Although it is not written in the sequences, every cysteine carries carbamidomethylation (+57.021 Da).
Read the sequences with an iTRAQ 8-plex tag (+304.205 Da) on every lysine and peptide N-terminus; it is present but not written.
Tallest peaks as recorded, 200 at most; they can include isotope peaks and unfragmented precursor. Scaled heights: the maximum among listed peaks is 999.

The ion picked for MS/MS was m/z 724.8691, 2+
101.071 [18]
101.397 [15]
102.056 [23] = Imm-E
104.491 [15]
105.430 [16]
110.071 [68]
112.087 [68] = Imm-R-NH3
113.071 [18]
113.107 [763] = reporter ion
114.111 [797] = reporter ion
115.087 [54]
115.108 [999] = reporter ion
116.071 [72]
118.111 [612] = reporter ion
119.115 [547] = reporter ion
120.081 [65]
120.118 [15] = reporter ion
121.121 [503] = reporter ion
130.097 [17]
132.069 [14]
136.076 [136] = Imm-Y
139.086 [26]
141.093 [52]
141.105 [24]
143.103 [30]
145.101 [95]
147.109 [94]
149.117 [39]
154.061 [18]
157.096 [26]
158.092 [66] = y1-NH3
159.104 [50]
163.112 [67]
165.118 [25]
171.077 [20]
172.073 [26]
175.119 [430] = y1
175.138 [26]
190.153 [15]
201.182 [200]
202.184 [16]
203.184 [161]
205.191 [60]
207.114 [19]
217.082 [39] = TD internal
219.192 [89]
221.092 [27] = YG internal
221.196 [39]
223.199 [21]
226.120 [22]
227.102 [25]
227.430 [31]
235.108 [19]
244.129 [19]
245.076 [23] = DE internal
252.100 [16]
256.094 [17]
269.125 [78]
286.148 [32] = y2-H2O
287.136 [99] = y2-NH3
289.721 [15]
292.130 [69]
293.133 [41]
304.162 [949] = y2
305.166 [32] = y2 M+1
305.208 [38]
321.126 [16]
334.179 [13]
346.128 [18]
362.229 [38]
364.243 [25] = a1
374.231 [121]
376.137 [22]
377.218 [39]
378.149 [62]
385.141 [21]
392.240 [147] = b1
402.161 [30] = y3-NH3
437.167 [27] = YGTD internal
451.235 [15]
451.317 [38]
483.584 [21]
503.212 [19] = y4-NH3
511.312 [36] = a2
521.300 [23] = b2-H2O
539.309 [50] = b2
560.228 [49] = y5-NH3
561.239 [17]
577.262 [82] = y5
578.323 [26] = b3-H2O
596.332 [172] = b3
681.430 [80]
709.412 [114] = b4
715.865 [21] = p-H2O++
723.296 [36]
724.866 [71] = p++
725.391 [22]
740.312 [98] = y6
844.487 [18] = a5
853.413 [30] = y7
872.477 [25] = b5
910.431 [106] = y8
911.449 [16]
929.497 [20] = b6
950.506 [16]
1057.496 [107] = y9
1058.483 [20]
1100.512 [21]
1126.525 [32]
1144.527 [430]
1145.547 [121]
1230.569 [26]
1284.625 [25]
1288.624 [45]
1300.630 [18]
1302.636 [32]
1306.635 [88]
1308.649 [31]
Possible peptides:
1. SFGLYGTDER - 0.99
Theoretical neutral mass: 1447.7250 Da
Precursor error: -0.9 ppm
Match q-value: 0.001
Measured neutral mass: 1447.724 Da
Stretches of unproven order: T7-D8

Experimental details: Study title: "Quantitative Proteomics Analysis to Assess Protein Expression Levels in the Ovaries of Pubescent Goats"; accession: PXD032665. Sample species: Capra hircus. Sample conditions: strain: Anhui white goat; material: ovary; itraq mix: prepubertal and pubertal ovaries. Digestion: trypsin. Note that the instrument was Q Exactive HF.